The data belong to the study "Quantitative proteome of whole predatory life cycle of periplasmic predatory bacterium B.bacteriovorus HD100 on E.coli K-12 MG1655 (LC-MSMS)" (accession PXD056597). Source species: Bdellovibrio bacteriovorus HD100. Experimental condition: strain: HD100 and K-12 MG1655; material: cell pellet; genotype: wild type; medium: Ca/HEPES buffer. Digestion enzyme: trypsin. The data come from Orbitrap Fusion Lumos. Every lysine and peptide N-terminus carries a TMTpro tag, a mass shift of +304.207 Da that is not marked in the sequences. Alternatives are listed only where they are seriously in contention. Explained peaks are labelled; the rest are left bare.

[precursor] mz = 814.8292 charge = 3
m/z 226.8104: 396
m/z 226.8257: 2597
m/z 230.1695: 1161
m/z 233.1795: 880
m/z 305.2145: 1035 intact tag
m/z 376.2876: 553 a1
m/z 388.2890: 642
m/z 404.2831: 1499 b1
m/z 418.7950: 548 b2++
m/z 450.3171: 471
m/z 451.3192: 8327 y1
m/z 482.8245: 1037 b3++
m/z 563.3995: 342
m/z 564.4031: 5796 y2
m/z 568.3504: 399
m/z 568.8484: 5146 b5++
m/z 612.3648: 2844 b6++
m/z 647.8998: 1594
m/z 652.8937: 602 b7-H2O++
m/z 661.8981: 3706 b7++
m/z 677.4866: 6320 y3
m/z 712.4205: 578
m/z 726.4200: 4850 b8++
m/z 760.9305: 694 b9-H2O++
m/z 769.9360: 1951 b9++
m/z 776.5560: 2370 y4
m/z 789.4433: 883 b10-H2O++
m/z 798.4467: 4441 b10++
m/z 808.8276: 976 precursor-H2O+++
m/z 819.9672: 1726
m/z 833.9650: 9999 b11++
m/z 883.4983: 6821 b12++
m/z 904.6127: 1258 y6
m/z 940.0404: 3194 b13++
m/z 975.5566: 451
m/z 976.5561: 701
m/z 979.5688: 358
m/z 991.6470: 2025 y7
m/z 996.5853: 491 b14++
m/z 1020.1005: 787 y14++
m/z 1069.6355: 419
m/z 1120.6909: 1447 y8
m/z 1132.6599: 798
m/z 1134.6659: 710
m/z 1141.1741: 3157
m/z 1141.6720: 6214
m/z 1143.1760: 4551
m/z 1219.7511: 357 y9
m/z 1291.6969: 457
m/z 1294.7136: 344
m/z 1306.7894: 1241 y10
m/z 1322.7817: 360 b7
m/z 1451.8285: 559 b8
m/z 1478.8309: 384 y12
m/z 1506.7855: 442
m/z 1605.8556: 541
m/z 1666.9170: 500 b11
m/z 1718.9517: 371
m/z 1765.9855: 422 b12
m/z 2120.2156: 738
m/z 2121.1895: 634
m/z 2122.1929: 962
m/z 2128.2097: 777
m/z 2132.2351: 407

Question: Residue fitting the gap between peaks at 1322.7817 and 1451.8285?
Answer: Observed 129.0468, residue mass 129.0426, matched to glutamate (E).

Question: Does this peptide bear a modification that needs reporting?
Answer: No.

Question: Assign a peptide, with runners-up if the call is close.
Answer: VKQGDSVESGAVLIK
Conf.: very strong
Other possibilities: nothing close

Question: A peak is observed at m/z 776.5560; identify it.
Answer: The ion y4 gives the peak at m/z 776.5560; it corresponds to the last 4 residues (VLIK), charge 1+.

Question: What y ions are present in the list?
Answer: y1, y2, y3, y4, y6, y7, y8, y9, y10, y12 and y14.

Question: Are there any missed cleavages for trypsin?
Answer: Number missed: 1, directly after K2.